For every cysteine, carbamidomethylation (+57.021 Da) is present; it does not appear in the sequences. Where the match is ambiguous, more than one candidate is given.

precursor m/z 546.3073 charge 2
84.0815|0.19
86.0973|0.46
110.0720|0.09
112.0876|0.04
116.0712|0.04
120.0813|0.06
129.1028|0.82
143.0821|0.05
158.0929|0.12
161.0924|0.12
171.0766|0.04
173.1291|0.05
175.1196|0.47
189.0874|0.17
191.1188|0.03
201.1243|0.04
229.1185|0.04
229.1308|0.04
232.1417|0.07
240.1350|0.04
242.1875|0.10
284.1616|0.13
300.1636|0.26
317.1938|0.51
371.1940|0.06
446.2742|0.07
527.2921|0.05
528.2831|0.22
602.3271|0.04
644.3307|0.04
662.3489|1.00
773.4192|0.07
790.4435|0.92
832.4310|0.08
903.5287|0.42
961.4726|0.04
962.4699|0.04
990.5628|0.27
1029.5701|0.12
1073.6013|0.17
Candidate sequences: {"TSLKDTTIGR": "99%"}
Molecular formula: C45H82N14O17 | Precursor error: +1.7 ppm | Matched intensity: 62% | Neutral mass: 1090.600 Da
Ions assigned:
84.0815|0.19 [K-NH3 immonium]
86.0973|0.46 [L/I immonium]
110.0720|0.09 [unassigned]
112.0876|0.04 [R-NH3 immonium]
116.0712|0.04 [unassigned]
120.0813|0.06 [unassigned]
129.1028|0.82 [unassigned]
143.0821|0.05 [unassigned]
158.0929|0.12 [y(1)-NH3]
161.0924|0.12 [a(2)]
171.0766|0.04 [b(2)-H2O]
173.1291|0.05 [int. SL-CO]
175.1196|0.47 [y(1)]
189.0874|0.17 [b(2)]
191.1188|0.03 [unassigned]
201.1243|0.04 [int. SL]
229.1185|0.04 [unassigned]
229.1308|0.04 [unassigned]
232.1417|0.07 [y(2)]
240.1350|0.04 [unassigned]
242.1875|0.10 [int. LK]
284.1616|0.13 [b(3)-H2O]
300.1636|0.26 [unassigned]
317.1938|0.51 [unassigned]
371.1940|0.06 [unassigned]
446.2742|0.07 [y(4)]
527.2921|0.05 [unassigned]
528.2831|0.22 [unassigned]
602.3271|0.04 [unassigned]
644.3307|0.04 [unassigned]
662.3489|1.00 [y(6)]
773.4192|0.07 [y(7)-NH3]
790.4435|0.92 [y(7)]
832.4310|0.08 [unassigned]
903.5287|0.42 [y(8)]
961.4726|0.04 [unassigned]
962.4699|0.04 [unassigned]
990.5628|0.27 [y(9)]
1029.5701|0.12 [unassigned]
1073.6013|0.17 [unassigned]

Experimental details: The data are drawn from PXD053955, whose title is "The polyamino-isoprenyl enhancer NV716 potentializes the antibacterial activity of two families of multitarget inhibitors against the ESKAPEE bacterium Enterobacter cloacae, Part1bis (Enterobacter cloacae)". organism=Enterobacter cloacae. Conditions of this sample: strain: ATCC 23355; material: cell lysate; extract: streptavidin enrichment of click-labelled proteins. Digested with trypsin. Instrument: Q Exactive Plus. Fragment peaks have been charge-reduced to 1+ wherever their charge could be determined.